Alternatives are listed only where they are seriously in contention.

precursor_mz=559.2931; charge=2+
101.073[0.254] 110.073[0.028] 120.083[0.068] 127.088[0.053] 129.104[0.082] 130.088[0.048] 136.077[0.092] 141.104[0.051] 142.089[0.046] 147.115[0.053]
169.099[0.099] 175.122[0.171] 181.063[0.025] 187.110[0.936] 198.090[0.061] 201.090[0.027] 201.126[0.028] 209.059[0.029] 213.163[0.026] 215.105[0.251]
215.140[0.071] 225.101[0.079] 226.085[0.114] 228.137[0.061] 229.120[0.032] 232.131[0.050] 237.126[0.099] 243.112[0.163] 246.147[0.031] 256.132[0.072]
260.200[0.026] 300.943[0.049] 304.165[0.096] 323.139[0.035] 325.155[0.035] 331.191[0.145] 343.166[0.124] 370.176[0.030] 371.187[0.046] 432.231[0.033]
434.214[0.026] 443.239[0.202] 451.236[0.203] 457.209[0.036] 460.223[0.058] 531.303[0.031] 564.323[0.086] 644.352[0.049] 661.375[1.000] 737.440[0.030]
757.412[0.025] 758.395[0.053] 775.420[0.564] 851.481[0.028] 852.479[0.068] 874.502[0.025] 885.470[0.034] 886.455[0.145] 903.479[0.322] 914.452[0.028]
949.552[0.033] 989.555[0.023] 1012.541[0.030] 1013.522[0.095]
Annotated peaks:
m/z 175.12: y1 +R
m/z 304.17: y2 +E
m/z 451.24: y3 +F
m/z 564.32: y4 +L
m/z 661.38: y5 +P
m/z 331.19: y5++
m/z 775.42: y6 +N
m/z 903.48: y7 +Q
m/z 215.11: b2 +DV
m/z 343.17: b3 +Q
m/z 457.21: b4 +N
m/z 644.35: y5-NH3
m/z 757.41: y6-H2O
m/z 758.40: y6-NH3
m/z 885.47: y7-H2O
m/z 886.46: y7-NH3
m/z 443.24: y7-H2O++
m/z 325.16: b3-H2O
m/z 187.11: a2
m/z 228.14: int. VQ
m/z 243.11: int. QN
m/z 101.07: imm. Q
m/z 120.08: imm. F
Best hit: DVQNPLFER - very high
Elemental formula: C49H76N14O16; Explained intensity: 72%; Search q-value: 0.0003; Observed mass: 1116.572 Da; Order not fixed by the main ion series: D1-V2

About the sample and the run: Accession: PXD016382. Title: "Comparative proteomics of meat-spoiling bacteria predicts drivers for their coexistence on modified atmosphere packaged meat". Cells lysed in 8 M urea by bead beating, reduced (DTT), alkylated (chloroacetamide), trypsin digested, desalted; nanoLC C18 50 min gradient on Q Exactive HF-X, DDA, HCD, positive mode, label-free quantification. The peptides result from digestion with trypsin. Run on Q Exactive HF-X, fragmented with HCD.